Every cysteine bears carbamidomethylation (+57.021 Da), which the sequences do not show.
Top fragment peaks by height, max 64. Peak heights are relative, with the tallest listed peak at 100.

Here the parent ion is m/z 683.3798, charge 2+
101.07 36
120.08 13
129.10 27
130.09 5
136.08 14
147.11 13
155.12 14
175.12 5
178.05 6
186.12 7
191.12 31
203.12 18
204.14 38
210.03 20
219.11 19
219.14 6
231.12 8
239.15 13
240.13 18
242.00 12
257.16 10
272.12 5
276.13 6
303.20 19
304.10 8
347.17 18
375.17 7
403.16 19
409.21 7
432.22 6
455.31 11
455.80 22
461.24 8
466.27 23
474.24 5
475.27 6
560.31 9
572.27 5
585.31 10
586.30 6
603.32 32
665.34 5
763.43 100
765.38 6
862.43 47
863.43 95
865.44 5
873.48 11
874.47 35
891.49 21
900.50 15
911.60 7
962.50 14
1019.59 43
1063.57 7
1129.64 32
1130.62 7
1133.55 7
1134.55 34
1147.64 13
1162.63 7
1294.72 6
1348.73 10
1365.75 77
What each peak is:
147.11  y1 +K
204.14  y2 +G
303.20  y3 +V
466.27  y4 +Y
763.43  y7 +PTV
891.49  y8 +Q
1019.59  y9 +K
1147.64  y10 +Q
1294.72  y11 +F
219.11  b2 +AF
347.17  b3 +Q
475.27  b4 +K
603.32  b5 +Q
900.50  b8 +PTV
1063.57  b9 +Y
1162.63  b10 +V
129.10  y1-H2O
130.09  y1-NH3
186.12  y2-H2O
873.48  y8-H2O
874.47  y8-NH3
1129.64  y10-H2O
1130.62  y10-NH3
585.31  b5-H2O
586.30  b5-NH3
191.12  a2
1365.75  p
257.16  internal QK
276.13  internal FQ
461.24  internal PTVY
560.31  internal PTVYV
101.07  imm. Q
120.08  imm. F
136.08  imm. Y
Candidate: AFQKQPTVYVGK 99%
Formula: C64H100N16O17 | Theoretical neutral mass: 1364.7452 Da | Mass error: -0.1 ppm | Share of listed intensity explained: 62% | Bond coverage: 9 of 11 | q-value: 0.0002 | From protein: Ribosomal protein S17, putative (ACA1_292890, L8HL46) | Protein positions: 9-20 | Protein's organism: Acanthamoeba castellanii | Neutral mass: 1364.745 Da

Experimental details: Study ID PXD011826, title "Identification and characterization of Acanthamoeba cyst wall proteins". Taxon: Acanthamoeba castellanii str. Neff. The digestion used trypsin.